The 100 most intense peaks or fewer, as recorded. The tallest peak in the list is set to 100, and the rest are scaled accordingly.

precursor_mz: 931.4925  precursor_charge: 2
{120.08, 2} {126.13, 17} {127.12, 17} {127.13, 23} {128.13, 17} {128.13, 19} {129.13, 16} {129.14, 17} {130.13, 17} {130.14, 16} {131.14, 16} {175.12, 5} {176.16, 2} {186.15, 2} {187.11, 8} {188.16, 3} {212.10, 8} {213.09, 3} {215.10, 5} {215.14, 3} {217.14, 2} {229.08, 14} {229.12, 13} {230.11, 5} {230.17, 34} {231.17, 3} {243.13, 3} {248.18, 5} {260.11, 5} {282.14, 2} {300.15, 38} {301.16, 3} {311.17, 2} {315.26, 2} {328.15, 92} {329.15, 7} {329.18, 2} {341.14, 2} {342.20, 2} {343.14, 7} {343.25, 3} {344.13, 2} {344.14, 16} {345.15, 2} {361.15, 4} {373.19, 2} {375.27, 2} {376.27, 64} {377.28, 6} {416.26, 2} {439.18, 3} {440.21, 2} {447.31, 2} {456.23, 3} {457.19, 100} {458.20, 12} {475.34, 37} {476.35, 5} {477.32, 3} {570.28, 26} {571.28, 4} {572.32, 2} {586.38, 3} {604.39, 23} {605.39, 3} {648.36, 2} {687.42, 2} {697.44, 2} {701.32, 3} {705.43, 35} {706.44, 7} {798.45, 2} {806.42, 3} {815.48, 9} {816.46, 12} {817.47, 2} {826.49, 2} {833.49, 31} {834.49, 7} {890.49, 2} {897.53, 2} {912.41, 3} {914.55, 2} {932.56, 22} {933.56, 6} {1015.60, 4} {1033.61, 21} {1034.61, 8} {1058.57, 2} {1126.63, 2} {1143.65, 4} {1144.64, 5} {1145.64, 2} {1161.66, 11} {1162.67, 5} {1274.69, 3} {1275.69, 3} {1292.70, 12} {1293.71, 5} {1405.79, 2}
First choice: (ac)-ADVEIMQTVQTEVK(tmt) (0.99)
Formula: C77[13C]4H137N18[15N]O28S; Precursor error: -0.1 ppm; Cleavages seen: 11 of 13; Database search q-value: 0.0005; Protein match: FI02842p (Lmpt, Q9VVB7); Residues the ladder does not order: A1-D2, T8-V9
Ion assignments:
376.27 y1+
475.34 y2+
604.39 y3+
705.43 y4+
833.49 y5+
1033.61 y7+
1161.66 y8+
1292.70 y9+
1405.79 y10+
229.08 b2+
328.15 b3+
457.19 b4+
570.28 b5+
701.32 b6+
586.38 y3-H2O+
687.42 y4-H2O+
815.48 y5-H2O+
816.46 y5-NH3+
914.55 y6-H2O+
1015.60 y7-H2O+
1143.65 y8-H2O+
1144.64 y8-NH3+
1274.69 y9-H2O+
1275.69 y9-NH3+
439.18 b4-H2O+
912.41 b8-H2O+
300.15 a3+
187.11 int. DV-CO
212.10 int. QT-H2O
215.10 int. DV
215.14 int. EI-CO
229.12 int. VE
230.11 int. QT
243.13 int. EI
260.11 int. MQ
311.17 int. QTV-H2O
329.18 int. QTV
342.20 int. VEI
343.14 int. MQT-H2O
344.14 int. DVE
361.15 int. MQT
373.19 int. IMQ
230.17 tag ion
126.13 tag reporter
127.12 tag reporter
127.13 tag reporter
128.13 tag reporter
128.13 tag reporter
129.13 tag reporter
129.14 tag reporter
130.13 tag reporter
130.14 tag reporter
131.14 tag reporter
231.17 tag ion isotope
301.16 a3+ isotope
329.15 b3+ isotope
345.15 int. DVE isotope
377.28 y1+ isotope
458.20 b4+ isotope
476.35 y2+ isotope
571.28 b5+ isotope
605.39 y3+ isotope
706.44 y4+ isotope
817.47 y5-NH3+ isotope
834.49 y5+ isotope
1034.61 y7+ isotope
1145.64 y8-NH3+ isotope
1162.67 y8+ isotope
1293.71 y9+ isotope

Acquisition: This one is from Drosophila melanogaster. Recorded for this sample: run type: fraction series; strain: w1118; material: thorax (skeletal muscle), male; mixed conditions: age 1 week and 8 weeks; fraction: 1. enzyme=trypsin. The peptide ions were fragmented by HCD; the mass spectrometer was Orbitrap Fusion.